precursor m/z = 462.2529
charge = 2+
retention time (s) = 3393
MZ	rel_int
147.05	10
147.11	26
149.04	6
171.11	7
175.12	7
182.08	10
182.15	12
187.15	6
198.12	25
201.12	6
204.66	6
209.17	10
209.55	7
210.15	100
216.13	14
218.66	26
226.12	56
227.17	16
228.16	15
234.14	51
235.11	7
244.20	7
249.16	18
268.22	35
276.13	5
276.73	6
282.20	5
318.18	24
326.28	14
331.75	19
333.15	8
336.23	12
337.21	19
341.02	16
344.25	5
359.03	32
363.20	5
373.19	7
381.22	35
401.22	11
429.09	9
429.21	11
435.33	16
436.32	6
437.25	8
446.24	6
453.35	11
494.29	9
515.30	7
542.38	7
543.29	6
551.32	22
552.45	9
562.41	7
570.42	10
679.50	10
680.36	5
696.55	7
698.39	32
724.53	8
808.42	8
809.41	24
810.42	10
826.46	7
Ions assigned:
y1 +K: 147.11
y2 +S: 234.14
y3 +F: 381.22
y4 +L: 494.29
y5 +G: 551.32
y6 +F: 698.39
y7 +Q: 826.46
b2 +PQ: 226.12
b3 +F: 373.19
b5 +GL: 543.29
y2-H2O: 216.13
y3-H2O: 363.20
y7-H2O: 808.42
y7-NH3: 809.41
a2: 198.12
a5: 515.30
internal-FGL: 318.18
internal-QFG: 333.15
internal-QFGL: 446.24
First choice: PQFGLFSK
Probability correct: 99%
Mods: none; Elemental formula: C45H66N10O11; Share of listed intensity explained: 39%; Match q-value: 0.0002; Protein's organism: Homo sapiens; Measured neutral mass: 922.491 Da; Specificity: one end was not made by the enzyme; Residues whose order the peaks leave open: none

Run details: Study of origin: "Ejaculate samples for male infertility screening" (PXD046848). Sample source (organism): Homo sapiens. The sample: material: seminal plasma; clinical group: healthy normozoospermic fertile. Proteins were cut into peptides with trypsin. MS instrument: Q Exactive HF.